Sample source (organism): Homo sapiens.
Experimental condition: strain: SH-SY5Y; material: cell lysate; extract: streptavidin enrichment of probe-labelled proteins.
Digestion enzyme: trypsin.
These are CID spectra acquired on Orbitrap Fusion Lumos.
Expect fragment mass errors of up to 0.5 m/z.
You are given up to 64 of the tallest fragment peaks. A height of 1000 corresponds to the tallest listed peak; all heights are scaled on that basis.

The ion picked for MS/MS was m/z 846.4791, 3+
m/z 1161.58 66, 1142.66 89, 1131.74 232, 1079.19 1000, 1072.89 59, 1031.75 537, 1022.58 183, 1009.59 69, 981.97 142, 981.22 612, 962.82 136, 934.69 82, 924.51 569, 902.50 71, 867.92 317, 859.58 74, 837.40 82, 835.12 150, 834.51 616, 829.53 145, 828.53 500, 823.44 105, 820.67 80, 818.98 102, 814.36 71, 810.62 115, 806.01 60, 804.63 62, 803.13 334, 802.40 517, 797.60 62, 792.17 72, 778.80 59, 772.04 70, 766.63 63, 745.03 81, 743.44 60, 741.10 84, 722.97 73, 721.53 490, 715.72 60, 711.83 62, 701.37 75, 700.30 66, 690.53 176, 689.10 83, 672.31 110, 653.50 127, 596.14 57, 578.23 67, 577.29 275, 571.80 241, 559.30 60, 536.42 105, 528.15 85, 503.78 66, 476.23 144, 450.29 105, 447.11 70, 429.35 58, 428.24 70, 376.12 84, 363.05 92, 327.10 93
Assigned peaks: b18-H2O^2 = 1079.19; b16^2 = 981.22; b15^2 = 924.51; b17^2 = 1031.75; b13^2 = 802.40; b14^2 = 867.92; y5 = 577.29; b19^2 = 1131.74; b17-H2O^2 = 1022.58; y6 = 690.53; y4 = 476.23; b10^2 = 653.50; y6-H2O = 672.31; b8^2 = 536.42; y3 = 363.05; b9 = 1142.66; b11^2 = 689.10; y8 = 934.69; y5+i = 578.23; y10 = 1161.58; y5-H2O = 559.30
Assignment: [TMT6plex]-ATNTDLLLAYANLMLLTLSTR
Probability: 90%
PTMs: a TMT 6/10/11-plex tag on the N-terminus
Chemical formula: C110[13C]4H194N27[15N]O34S
Calculated monoisotopic mass: 2536.4138 Da
Mass error: +0.7 ppm
Bonds covered: 11 of 20
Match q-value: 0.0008
Neutral mass: 2536.415 Da
Stretches of unproven order: A1-L8, N12-L13, T20-R21